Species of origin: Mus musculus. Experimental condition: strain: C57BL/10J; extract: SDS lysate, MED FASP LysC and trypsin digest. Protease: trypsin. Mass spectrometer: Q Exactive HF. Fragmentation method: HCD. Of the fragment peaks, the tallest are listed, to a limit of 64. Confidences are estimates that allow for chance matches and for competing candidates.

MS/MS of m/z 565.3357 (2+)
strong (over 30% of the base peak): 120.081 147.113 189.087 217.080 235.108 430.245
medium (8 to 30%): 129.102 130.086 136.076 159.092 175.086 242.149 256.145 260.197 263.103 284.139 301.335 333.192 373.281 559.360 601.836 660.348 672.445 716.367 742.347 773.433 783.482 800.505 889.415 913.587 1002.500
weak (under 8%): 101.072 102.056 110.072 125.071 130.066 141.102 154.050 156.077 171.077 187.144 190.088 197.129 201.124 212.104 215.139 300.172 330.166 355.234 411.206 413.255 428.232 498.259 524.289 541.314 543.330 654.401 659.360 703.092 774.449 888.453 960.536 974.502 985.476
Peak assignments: 147.113: y1 | 260.197: y2 | 373.281: y3 | 559.360: y4 | 672.445: y5 | 800.505: y6 | 913.587: y7 | 217.080: b2 | 330.166: b3 | 129.102: y1-H2O | 130.086: y1-NH3 | 783.482: y6-NH3 | 189.087: a2 | 355.234: internal IQL | 413.255: internal LWL | 428.232: internal QLW | 541.314: internal IQLW | 101.072: imm(Q) | 102.056: imm(E) | 159.092: imm(W) | 190.088: a2+i
Sequence: SEIQLWLLK
Confidence: confident
Alternatives: none in contention
Modified residues: none
Calculated monoisotopic mass: 1128.6543 Da
Share of listed intensity explained: 34%
Backbone bonds with an ion: 7 of 8
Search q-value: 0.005
Protein's organism: Mus musculus
Neutral mass: 1128.657 Da
Order not fixed by the main ion series: S1-E2